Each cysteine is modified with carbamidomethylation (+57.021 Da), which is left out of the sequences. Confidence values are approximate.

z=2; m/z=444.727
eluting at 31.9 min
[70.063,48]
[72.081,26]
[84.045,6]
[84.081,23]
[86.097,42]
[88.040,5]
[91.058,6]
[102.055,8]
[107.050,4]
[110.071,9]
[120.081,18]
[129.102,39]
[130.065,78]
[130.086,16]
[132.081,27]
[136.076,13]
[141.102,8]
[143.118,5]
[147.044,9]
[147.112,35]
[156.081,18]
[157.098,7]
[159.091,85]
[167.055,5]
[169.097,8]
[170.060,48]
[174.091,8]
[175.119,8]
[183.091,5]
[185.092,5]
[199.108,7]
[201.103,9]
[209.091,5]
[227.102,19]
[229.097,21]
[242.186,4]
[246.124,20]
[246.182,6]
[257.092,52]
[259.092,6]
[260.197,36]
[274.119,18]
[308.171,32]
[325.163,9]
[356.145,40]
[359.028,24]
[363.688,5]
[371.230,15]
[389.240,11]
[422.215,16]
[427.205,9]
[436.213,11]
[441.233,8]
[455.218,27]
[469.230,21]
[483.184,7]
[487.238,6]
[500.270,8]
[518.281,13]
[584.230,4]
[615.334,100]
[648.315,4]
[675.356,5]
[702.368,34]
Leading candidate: WSPEELK
Conf.: confident
Not ruled out: n/a
Formula: C41H61N9O13; Calculated monoisotopic mass: 887.4389 Da; Intensity explained: 58%; Bond coverage: 6 of 6; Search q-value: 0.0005; From protein: Cytochrome b5 heme-binding domain-containing protein (SMACR_08173, A0A8S8ZMA2); Protein positions: 203-209; Protein's organism: Sordaria macrospora; Observed mass: 887.439 Da; Order not shown by the fragments: none
Fragment assignments: 70.063 immonium P, 84.045 immonium E-H2O, 84.081 immonium K-NH3, 86.097 immonium L/I, 102.055 immonium E, 129.102 y(1)-H2O, 130.086 y(1)-NH3, 147.112 y(1), 157.098 int. SP-CO, 159.091 immonium W, 185.092 int. SP, 199.108 int. PE-CO, 209.091 int. PE-H2O, 227.102 int. PE, 242.186 y(2)-H2O, 246.124 a(2), 259.092 int. EE, 260.197 y(2), 274.119 b(2), 308.171 y(5)++, 356.145 int. PEE, 371.230 y(3)-H2O, 389.240 y(3), 436.213 parent-NH3++, 469.230 int. PEEL, 500.270 y(4)-H2O, 518.281 y(4), 615.334 y(5), 702.368 y(6)

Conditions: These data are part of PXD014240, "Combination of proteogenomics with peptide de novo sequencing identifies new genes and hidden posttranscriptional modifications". The sample was obtained from Sordaria macrospora. Recorded for this sample: strain: R19027 (wild type); genotype: wild type; genome: PRJNA391581; material: mycelium; time: 7 days; medium: BMM liquid medium; method: trypsin digestion, pH 8. The peptides come from proteins digested with trypsin.